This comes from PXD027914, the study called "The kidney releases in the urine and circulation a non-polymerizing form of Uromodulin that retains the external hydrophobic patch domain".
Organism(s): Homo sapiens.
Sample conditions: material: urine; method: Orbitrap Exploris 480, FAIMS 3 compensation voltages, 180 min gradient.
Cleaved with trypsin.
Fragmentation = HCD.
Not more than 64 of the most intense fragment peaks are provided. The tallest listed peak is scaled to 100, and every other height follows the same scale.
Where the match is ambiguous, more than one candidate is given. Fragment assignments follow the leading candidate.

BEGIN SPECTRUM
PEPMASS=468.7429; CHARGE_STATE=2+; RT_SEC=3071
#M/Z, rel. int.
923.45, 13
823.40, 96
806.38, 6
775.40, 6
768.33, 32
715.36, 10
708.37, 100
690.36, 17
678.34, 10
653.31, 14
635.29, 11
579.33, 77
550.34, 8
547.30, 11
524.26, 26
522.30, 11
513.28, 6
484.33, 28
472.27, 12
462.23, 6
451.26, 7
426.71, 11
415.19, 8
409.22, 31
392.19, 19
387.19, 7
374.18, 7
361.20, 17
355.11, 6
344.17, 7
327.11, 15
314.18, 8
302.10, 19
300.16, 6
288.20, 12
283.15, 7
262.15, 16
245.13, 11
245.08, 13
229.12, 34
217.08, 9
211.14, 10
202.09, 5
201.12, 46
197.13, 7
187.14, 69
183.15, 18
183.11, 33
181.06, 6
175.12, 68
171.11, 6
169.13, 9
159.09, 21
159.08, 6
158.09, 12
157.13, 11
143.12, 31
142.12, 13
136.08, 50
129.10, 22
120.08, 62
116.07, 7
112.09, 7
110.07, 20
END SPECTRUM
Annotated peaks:
112.09: immonium R-NH3
120.08: immonium F
143.12: internal-GL-CO
158.09: y1-NH3
171.11: internal-GL
175.12: y1
201.12: a2
217.08: internal-DE-CO
229.12: b2
245.08: internal-DE
245.13: y2-NH3
262.15: y2
300.16: internal-EGL
302.10: internal-DEG
392.19: y3-NH3
409.22: y3
522.30: y4
579.33: y5
690.36: y6-H2O
708.37: y6
806.38: y7-NH3
823.40: y7
Proposed peptide: LDEGLFSR [99%]
Modified residues: none
Chemical formula: C41H65N11O14
Calculated mass: 935.4712 Da
Explained intensity: 53%
Backbone bonds with an ion: 7 of 7
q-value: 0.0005
Protein's organism: Homo sapiens
Observed mass: 935.471 Da